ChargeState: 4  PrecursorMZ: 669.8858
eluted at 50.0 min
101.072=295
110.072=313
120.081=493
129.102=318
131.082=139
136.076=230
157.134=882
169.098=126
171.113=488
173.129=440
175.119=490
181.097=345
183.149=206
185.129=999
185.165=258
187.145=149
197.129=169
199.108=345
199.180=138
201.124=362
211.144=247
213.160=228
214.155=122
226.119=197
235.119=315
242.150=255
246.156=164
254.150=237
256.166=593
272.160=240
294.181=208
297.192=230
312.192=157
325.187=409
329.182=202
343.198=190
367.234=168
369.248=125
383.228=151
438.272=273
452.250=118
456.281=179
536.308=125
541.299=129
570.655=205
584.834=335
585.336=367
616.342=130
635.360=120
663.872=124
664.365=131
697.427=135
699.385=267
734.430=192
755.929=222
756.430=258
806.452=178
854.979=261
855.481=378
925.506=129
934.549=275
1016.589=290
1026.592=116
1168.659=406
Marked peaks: 101.07 imm. Q, 110.07 imm. H, 120.08 imm. F, 157.13 a2, 169.10 internal-AP, 171.11 internal-LG, 173.13 internal-LS-28, 175.12 y1, 181.10 internal-TP-18, 185.13 b2, 185.17 internal-IV-28, 199.11 internal-TP, 201.12 internal-LS, 213.16 internal-IV, 214.16 internal-LQ-28, 235.12 internal-PH, 242.15 internal-LQ, 254.15 internal-ALS-18, 256.17 b3, 272.16 internal-ALS, 294.18 internal-PTL-18, 312.19 internal-PTL, 329.18 internal-SLQ, 343.20 internal-AALS, 369.25 b4, 383.23 internal-PTLA, 438.27 b5-18, 456.28 b5, 536.31 y9^2, 541.30 internal-PTLASA, 584.83 y10^2, 585.34 y10^2 isotope, 635.36 y5, 663.87 y12^2, 697.43 b7, 699.39 y13^2, 734.43 y6, 755.93 y14^2, 756.43 y14^2 isotope, 806.45 y15^2, 854.98 y16^2, 855.48 y16^2 isotope, 925.51 y18-17^2, 934.55 y8, 1168.66 y10
Match: IAALSLQLGTPTLASAPHSIVNAFKR [near certain]
PTMs: none | Elemental formula: C121H202N34O34 | Monoisotopic mass: 2675.5123 Da | Matched intensity: 78% | Observed mass: 2675.514 Da | Order taken from the database: I1-A2, L6-Q7, L8-T10, S15-A16, S19-I20, N22-K25

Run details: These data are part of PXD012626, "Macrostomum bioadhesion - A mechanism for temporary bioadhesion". The sample analysed here came from Macrostomum lignano. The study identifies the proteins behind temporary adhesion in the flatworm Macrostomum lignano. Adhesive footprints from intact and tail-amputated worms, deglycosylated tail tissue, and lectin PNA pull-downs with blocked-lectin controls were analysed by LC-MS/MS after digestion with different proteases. The sample: strain: DV1. Digestion enzyme: trypsin. Spectra were recorded on Q Exactive using HCD fragmentation.